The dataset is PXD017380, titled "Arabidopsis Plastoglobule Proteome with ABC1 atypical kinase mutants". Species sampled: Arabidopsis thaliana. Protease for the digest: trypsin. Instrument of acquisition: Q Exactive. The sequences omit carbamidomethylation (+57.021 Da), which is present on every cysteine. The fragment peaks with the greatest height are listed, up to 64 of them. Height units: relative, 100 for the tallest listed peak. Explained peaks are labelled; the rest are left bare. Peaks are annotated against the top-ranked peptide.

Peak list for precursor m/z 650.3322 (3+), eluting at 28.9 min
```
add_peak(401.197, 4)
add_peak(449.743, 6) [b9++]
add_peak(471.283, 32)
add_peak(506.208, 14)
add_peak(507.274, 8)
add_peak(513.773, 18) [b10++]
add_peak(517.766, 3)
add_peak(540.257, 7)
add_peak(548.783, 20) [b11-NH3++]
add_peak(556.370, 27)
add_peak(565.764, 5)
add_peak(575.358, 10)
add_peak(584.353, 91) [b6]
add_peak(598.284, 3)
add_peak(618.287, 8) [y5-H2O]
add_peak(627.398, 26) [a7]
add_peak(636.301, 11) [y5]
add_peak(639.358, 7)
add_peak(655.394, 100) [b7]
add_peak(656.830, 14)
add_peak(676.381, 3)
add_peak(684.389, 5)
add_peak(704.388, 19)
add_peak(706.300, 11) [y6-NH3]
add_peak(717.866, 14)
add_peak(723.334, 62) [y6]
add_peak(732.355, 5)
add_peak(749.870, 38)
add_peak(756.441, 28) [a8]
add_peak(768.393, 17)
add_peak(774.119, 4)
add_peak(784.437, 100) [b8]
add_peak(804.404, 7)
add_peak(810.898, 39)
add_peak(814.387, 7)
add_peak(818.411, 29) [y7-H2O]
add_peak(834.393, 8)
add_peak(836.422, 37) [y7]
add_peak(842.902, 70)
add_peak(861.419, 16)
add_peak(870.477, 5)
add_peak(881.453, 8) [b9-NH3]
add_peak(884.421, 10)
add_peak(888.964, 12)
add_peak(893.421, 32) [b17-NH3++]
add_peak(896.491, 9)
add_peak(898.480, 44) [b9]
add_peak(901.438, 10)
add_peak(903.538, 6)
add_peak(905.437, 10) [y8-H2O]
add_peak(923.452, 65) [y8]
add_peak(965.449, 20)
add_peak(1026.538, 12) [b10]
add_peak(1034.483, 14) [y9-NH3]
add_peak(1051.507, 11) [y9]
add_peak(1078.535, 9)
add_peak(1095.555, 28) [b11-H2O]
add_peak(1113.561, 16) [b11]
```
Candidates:
* RVSAGLAENQSLSEAW[Dioxidation]AK (35%)
* another sequence or form (65%)